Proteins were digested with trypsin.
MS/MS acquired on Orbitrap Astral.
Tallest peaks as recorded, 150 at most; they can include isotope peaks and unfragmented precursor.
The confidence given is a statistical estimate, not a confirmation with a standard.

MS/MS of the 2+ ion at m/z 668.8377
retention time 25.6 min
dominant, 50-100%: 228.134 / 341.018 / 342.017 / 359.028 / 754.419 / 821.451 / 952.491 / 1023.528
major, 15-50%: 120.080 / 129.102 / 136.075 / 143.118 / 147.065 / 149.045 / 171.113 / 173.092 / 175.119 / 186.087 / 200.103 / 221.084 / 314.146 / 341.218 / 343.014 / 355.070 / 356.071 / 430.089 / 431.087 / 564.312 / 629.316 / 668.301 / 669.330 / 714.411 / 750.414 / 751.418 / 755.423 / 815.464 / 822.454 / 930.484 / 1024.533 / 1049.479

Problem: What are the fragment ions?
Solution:
* 1023.528 = y9
* 821.451 = y7
* 952.491 = y8
* 314.146 = b3
* 175.119 = y1
* 750.414 = y6
* 1024.533 = y9 13C
* 120.080 = imm. F
* 751.418 = y6 13C
* 822.454 = y7 13C
* 186.087 = b2
* 564.312 = y4

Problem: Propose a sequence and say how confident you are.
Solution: {"NAQAMASVFIER": "secure, 99%"}

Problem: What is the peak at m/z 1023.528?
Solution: The ion y9 accounts for m/z 1023.528: the last 9 residues (AMASVFIER), charge 1+.